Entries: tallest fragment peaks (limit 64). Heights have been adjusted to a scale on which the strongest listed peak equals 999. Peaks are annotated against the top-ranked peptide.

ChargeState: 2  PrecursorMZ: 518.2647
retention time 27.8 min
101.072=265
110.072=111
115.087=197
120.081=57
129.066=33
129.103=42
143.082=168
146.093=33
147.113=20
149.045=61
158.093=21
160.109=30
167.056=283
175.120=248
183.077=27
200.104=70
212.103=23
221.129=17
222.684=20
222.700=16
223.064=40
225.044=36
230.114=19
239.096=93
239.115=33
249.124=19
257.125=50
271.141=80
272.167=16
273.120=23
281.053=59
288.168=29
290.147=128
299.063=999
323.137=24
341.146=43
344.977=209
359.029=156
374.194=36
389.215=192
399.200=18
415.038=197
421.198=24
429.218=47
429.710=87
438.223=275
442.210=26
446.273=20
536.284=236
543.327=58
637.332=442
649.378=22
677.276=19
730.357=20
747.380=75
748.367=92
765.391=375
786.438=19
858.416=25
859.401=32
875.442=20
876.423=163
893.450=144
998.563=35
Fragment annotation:
101.072  Imm-Q
115.087  a2
120.081  Imm-F
143.082  b2
158.093  y1-NH3
175.120  y1
200.104  AQ internal
212.103  QT-H2O internal
221.129  TF-CO internal
230.114  QT internal
249.124  TF internal
257.125  QQ internal
271.141  b3
273.120  y2-NH3
290.147  y2
374.194  y6-H2O 2+
389.215  y3
399.200  b4
438.223  y7-H2O 2+
536.284  y4
637.332  y5
747.380  y6-H2O
748.367  y6-NH3
765.391  y6
875.442  y7-H2O
876.423  y7-NH3
893.450  y7
Proposed sequence: AAQQTFVDR, almost certain, 99%
PTMs: none
Chemical formula: C44H70N14O15
Calculated mass: 1034.5145 Da
Matched intensity: 53%
Bond coverage: 7 of 8
Source protein: Phosphatidylinositol 3-kinase catalytic subunit type 3 (PIK3C3, Q8NEB9)
Protein positions: 543-551
Protein's organism: Homo sapiens
Order not fixed by the main ion series: none

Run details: Organism(s): Homo sapiens. Sample conditions: material: bladder tissue; method: LC-MS/MS, Q Exactive HF. Spectra were acquired by HCD fragmentation.